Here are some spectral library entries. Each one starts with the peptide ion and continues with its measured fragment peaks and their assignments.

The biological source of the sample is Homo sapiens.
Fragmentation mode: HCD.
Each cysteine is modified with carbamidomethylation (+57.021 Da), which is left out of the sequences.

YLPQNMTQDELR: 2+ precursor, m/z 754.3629
Mz 115.087 Int 12
Mz 129.102 Int 7
Mz 136.075 Int 31 <immonium Y>
Mz 141.102 Int 9
Mz 147.112 Int 5
Mz 169.097 Int 3
Mz 175.118 Int 11 <y1>
Mz 198.123 Int 9 <int. PQ-CO>
Mz 226.118 Int 42 <int. PQ>
Mz 229.092 Int 8
Mz 249.159 Int 37 <a2>
Mz 277.153 Int 11 <b2>
Mz 288.202 Int 11 <y2>
Mz 300.129 Int 10
Mz 340.161 Int 19 <int. PQN>
Mz 417.244 Int 8 <y3>
Mz 471.199 Int 6 <int. PQNM>
Mz 532.271 Int 5 <y4>
Mz 558.757 Int 6 <y9-H2O(2+)>
Mz 567.763 Int 2 <y9(2+)>
Mz 598.770 Int 4
Mz 607.283 Int 7 <y10-H2O(2+)>
Mz 607.777 Int 25 <y10-NH3(2+)>
Mz 616.288 Int 100 <y10(2+)>
Mz 660.331 Int 8 <y5>
Mz 670.320 Int 3
Mz 672.831 Int 4 <y11(2+)>
Mz 718.845 Int 6
Mz 719.347 Int 10
Mz 735.400 Int 2
Mz 761.377 Int 26 <y6>
Mz 815.329 Int 4
Mz 892.417 Int 17 <y7>
Mz 934.495 Int 2
Mz 1006.458 Int 50 <y8>
Mz 1117.488 Int 2 <y9-NH3>
Mz 1134.514 Int 9 <y9>
Mz 1145.472 Int 5
Mz 1231.574 Int 32 <y10>
Mz 1339.622 Int 6
Chance of being right: 0.99

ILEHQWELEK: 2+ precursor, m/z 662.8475
Mz 110.071 Int 27 <immonium H>
Mz 120.081 Int 10
Mz 129.102 Int 57 <y1-H2O>
Mz 130.086 Int 34 <y1-NH3>
Mz 147.112 Int 58 <y1>
Mz 199.180 Int 100 <a2>
Mz 227.175 Int 56 <b2>
Mz 249.097 Int 16 <int. EH-H2O>
Mz 258.144 Int 31 <y2-H2O>
Mz 266.124 Int 10 <int. HQ>
Mz 267.107 Int 14 <int. EH>
Mz 276.154 Int 28 <y2>
Mz 277.118 Int 14
Mz 389.238 Int 28 <y3>
Mz 395.163 Int 11 <int. EHQ>
Mz 465.281 Int 9 <a4>
Mz 485.241 Int 73 <y7(2+)>
Mz 493.275 Int 13 <b4>
Mz 521.276 Int 13
Mz 531.269 Int 9
Mz 540.759 Int 53 <y8-H2O(2+)>
Mz 549.272 Int 10
Mz 549.764 Int 52 <y8(2+)>
Mz 549.841 Int 8
Mz 606.303 Int 68 <y9(2+)>
Mz 621.335 Int 25 <b5>
Mz 653.841 Int 13 <prec-H2O(2+)>
Mz 704.358 Int 59 <y5>
Mz 807.401 Int 14
Mz 815.384 Int 14 <y6-NH3>
Mz 823.371 Int 32
Mz 832.416 Int 50 <y6>
Mz 936.459 Int 64 <b7>
Mz 937.450 Int 35
Mz 969.474 Int 78 <y7>
Mz 1049.530 Int 31 <b8>
Mz 1080.507 Int 12 <y8-H2O>
Mz 1098.518 Int 84 <y8>
Mz 1178.587 Int 15 <b9>
Mz 1211.597 Int 15 <y9>
Chance of being right: 0.99

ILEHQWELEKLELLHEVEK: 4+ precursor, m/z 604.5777
Mz 110.071 Int 45 <immonium H>
Mz 120.081 Int 53
Mz 129.102 Int 78 <y1-H2O>
Mz 130.086 Int 19 <y1-NH3>
Mz 136.076 Int 18
Mz 147.112 Int 20 <y1>
Mz 199.180 Int 100 <a2>
Mz 227.174 Int 43 <b2>
Mz 243.133 Int 16
Mz 249.098 Int 15
Mz 258.144 Int 20 <y2-H2O>
Mz 267.108 Int 22
Mz 311.170 Int 18 <b5(2+)>
Mz 406.159 Int 39
Mz 493.948 Int 17 <y12(3+)>
Mz 504.266 Int 44 <y4>
Mz 507.304 Int 61
Mz 517.310 Int 41
Mz 555.827 Int 40
Mz 562.249 Int 57
Mz 576.556 Int 16
Mz 587.280 Int 45
Mz 625.339 Int 42
Mz 638.349 Int 19
Mz 641.326 Int 40 <y5>
Mz 645.365 Int 57
Mz 687.356 Int 43 <y16(3+)>
Mz 724.372 Int 59
Mz 730.710 Int 40
Mz 740.417 Int 18 <y12(2+)>
Mz 763.072 Int 21
Mz 768.067 Int 16 <y18(3+)>
Mz 768.407 Int 53
Mz 838.443 Int 19
Mz 898.980 Int 20
Mz 936.453 Int 40 <b7>
Mz 953.509 Int 19 <y15-NH3(2+)>
Mz 996.536 Int 22 <y8>
Mz 1013.602 Int 68
Mz 1109.618 Int 21 <y9>
Chance of being right: 0.99

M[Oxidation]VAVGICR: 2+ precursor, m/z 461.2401
Mz 104.054 Int 5 <immonium M>
Mz 110.098 Int 5
Mz 127.087 Int 9
Mz 129.103 Int 8
Mz 133.044 Int 6 <immonium C(cam)>
Mz 136.077 Int 5
Mz 143.119 Int 11 <int. VA-CO>
Mz 144.082 Int 35
Mz 155.119 Int 36
Mz 158.103 Int 6
Mz 171.093 Int 11
Mz 171.114 Int 6 <int. VA>
Mz 175.120 Int 21 <y1>
Mz 181.099 Int 6
Mz 182.061 Int 5
Mz 183.114 Int 7 <b2-CH4SO>
Mz 202.108 Int 12
Mz 203.125 Int 18
Mz 219.118 Int 91 <a2>
Mz 226.120 Int 8
Mz 231.118 Int 8
Mz 247.113 Int 35 <b2>
Mz 254.152 Int 9 <b3-CH4SO>
Mz 318.123 Int 9 <y2-NH3>
Mz 318.151 Int 27 <b3>
Mz 335.151 Int 7 <y2>
Mz 392.713 Int 26
Mz 414.249 Int 10
Mz 429.240 Int 11 <prec-CH4SO(2+)>
Mz 448.238 Int 6 <y3>
Mz 505.258 Int 57 <y4>
Mz 513.319 Int 5
Mz 584.355 Int 20
Mz 604.327 Int 44 <y5>
Mz 623.304 Int 8
Mz 675.365 Int 100 <y6>
Mz 722.372 Int 7
Mz 774.434 Int 9 <y7>
Mz 777.380 Int 12
Mz 784.418 Int 25
Chance of being right: 0.99

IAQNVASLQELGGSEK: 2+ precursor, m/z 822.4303
Mz 157.133 Int 3 <a2>
Mz 185.128 Int 8 <b2>
Mz 200.102 Int 7 <int. AQ>
Mz 214.117 Int 6 <int. NV>
Mz 243.108 Int 12 <int. QN>
Mz 285.155 Int 3 <int. NVA>
Mz 313.186 Int 11 <b3>
Mz 314.144 Int 8 <int. AQN>
Mz 325.148 Int 5
Mz 342.175 Int 6 <int. QNV>
Mz 396.187 Int 6
Mz 410.196 Int 5
Mz 413.211 Int 17 <int. AQNV>
Mz 420.207 Int 7 <y4>
Mz 427.229 Int 12 <b4>
Mz 467.221 Int 3
Mz 477.228 Int 24 <y5>
Mz 481.275 Int 9
Mz 484.248 Int 2
Mz 492.239 Int 3
Mz 498.300 Int 9 <a5>
Mz 509.270 Int 11 <b5-NH3>
Mz 526.297 Int 14 <b5>
Mz 580.300 Int 3 <b6-NH3>
Mz 590.311 Int 13 <y6>
Mz 597.331 Int 3 <b6>
Mz 719.353 Int 13 <y7>
Mz 721.363 Int 12 <y14-H2O(2+)>
Mz 730.370 Int 3 <y14(2+)>
Mz 814.403 Int 3
Mz 829.399 Int 2 <y8-H2O>
Mz 830.386 Int 7 <y8-NH3>
Mz 847.412 Int 18 <y8>
Mz 960.499 Int 18 <y9>
Mz 1047.523 Int 48 <y10>
Mz 1100.564 Int 5
Mz 1118.563 Int 100 <y11>
Mz 1217.630 Int 18 <y12>
Mz 1218.649 Int 7
Mz 1331.671 Int 23 <y13>
Chance of being right: 0.99